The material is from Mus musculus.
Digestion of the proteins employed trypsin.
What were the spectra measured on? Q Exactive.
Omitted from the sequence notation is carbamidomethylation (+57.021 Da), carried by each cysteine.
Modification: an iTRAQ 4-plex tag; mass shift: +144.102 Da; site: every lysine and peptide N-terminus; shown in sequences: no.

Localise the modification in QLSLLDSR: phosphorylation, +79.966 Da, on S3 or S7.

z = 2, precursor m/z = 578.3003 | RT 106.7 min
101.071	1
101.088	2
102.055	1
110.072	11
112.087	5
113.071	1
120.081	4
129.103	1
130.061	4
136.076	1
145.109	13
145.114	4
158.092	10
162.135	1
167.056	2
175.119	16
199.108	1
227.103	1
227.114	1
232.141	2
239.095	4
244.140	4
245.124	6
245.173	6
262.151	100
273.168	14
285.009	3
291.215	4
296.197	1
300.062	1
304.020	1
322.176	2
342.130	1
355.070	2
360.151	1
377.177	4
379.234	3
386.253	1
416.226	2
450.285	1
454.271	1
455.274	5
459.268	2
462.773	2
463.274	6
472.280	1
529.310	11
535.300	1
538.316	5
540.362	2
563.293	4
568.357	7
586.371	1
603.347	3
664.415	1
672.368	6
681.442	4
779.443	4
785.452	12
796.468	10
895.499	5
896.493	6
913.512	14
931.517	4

S3 bears the modification, and the peptide is QLS(+79.97)LLDSR. A modification at S3 accounts for y2 at 262.151, y3 at 377.177 and y5 at 603.347, whereas one at S7 does not.

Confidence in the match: firm
Peak assignments: 101.071 [imm. Q], 112.087 [imm. R-NH3], 145.109 [cleaved tag], 158.092 [y1-NH3], 175.119 [y1], 244.140 [y2-H2O], 245.124 [y2-NH3], 245.173 [a1], 262.151 [y2], 273.168 [b1], 360.151 [y3-NH3], 377.177 [y3], 386.253 [b2], 455.274 [b3-H3PO4], 529.310 [p-H3PO4²⁺], 568.357 [b4-H3PO4], 603.347 [y5], 672.368 [y6-H3PO4], 681.442 [b5-H3PO4], 785.452 [y7-H3PO4], 796.468 [b6-H3PO4]